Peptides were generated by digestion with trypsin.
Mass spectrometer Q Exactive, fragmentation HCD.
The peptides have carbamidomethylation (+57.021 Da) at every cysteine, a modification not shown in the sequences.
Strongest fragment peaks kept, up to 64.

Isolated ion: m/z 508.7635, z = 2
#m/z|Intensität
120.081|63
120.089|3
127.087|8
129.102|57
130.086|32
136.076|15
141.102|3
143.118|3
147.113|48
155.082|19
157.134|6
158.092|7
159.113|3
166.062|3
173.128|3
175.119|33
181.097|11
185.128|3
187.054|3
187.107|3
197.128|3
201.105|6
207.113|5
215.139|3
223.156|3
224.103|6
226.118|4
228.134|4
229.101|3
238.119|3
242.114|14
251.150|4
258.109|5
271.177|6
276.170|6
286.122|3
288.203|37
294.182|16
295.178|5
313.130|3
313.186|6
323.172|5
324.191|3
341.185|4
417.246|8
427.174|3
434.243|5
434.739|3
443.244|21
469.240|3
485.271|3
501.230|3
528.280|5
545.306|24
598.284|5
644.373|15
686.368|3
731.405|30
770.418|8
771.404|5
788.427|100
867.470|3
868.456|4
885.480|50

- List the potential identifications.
  MPGSVQEIR
ID confidence: 0.99

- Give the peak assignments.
  127.087 [int PG-CO]; 155.082 [int PG]; 158.092 [y1-NH3]; 159.113 [int SV-CO]; 175.119 [y1]; 187.107 [int SV]; 201.105 [a2]; 224.103 [int PGS-H2O]; 228.134 [int VQ]; 229.101 [b2]; 242.114 [int PGS]; 258.109 [int QE]; 271.177 [y2-NH3]; 286.122 [b3]; 288.203 [y2]; 417.246 [y3]; 434.243 [y8-H2O++]; 443.244 [y8++]; 469.240 [int PGSVQ]; 528.280 [y4-NH3]; 545.306 [y4]; 598.284 [int PGSVQE]; 644.373 [y5]; 731.405 [y6]; 770.418 [y7-H2O]; 771.404 [y7-NH3]; 788.427 [y7]; 867.470 [y8-H2O]; 868.456 [y8-NH3]; 885.480 [y8]